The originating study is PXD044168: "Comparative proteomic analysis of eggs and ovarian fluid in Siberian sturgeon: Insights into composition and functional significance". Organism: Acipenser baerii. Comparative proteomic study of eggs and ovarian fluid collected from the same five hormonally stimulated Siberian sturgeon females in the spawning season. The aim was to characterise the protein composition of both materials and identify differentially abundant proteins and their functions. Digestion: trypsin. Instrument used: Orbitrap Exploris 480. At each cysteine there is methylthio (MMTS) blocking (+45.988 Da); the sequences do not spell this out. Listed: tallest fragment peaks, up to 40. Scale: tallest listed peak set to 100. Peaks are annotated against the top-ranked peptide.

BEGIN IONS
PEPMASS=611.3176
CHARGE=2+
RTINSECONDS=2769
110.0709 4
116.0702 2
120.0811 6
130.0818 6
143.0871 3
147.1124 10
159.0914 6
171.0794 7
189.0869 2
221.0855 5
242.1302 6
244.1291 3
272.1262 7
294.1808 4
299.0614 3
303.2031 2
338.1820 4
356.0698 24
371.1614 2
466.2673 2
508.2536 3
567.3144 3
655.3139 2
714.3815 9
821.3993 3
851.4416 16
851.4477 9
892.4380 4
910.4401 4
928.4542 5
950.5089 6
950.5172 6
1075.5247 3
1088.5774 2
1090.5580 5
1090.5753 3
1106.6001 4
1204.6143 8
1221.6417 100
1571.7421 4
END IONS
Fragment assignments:
147.11	y1 +K
294.18	y2 +F
466.27	y4 +TA
567.31	y5 +T
714.38	y6 +F
851.44	y7 +H
950.51	y8 +V
1106.60	y10 +GV
272.13	b3 +N[Deamidated]GV
508.25	b5 +VH
655.31	b6 +F
928.45	b9 +TTA
1075.52	b10 +F
1088.58	y10-H2O
910.44	b9-H2O
244.13	a3
110.07	immonium H
120.08	immonium F
ID: N[Deamidated]GVVHFTTAFK (99%)
Elemental formula: C57H84N14O16
Share of listed intensity explained: 30%
Observed mass: 1220.621 Da
Order not fixed by the main ion series: G2-V3, T8-A9